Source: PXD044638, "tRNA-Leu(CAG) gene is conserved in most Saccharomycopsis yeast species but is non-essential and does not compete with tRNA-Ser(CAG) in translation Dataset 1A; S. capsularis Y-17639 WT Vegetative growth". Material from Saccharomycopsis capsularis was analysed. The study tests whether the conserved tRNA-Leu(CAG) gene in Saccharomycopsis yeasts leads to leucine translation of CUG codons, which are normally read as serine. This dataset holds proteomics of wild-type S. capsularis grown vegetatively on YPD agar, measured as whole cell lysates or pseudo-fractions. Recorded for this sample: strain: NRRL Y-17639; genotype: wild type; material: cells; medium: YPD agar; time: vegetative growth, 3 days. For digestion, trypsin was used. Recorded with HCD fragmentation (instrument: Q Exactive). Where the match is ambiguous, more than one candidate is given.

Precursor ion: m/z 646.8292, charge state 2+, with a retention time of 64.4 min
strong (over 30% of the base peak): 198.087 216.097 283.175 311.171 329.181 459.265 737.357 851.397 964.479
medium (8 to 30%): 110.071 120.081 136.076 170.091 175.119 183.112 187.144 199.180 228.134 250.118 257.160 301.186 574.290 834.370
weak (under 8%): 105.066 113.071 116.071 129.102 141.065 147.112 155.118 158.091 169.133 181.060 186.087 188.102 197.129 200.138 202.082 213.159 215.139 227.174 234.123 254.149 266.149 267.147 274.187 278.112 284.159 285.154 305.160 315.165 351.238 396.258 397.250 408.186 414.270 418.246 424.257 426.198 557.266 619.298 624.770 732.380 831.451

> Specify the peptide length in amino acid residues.
12 amino acid residues.

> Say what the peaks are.
m/z 175.119: y1
m/z 274.187: y2
m/z 459.265: y4
m/z 574.290: y5
m/z 737.357: y6
m/z 851.397: y7
m/z 426.198: y7++
m/z 964.479: y8
m/z 216.097: b3
m/z 329.181: b4
m/z 158.091: y1-NH3
m/z 257.160: y2-NH3
m/z 557.266: y5-NH3
m/z 834.370: y7-NH3
m/z 198.087: b3-H2O
m/z 311.171: b4-H2O
m/z 424.257: b5-H2O
m/z 188.102: a3
m/z 301.186: a4
m/z 186.087: internal GQ
m/z 187.144: internal TL-CO
m/z 197.129: internal TL-H2O
m/z 199.180: internal LI-CO
m/z 200.138: internal IN-CO
m/z 215.139: internal TL
m/z 227.174: internal LI
m/z 228.134: internal IN
m/z 250.118: internal NY-CO
m/z 278.112: internal NY
m/z 285.154: internal GQV
m/z 136.076: imm Y

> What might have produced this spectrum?
GGTLINYDGQVR, 99%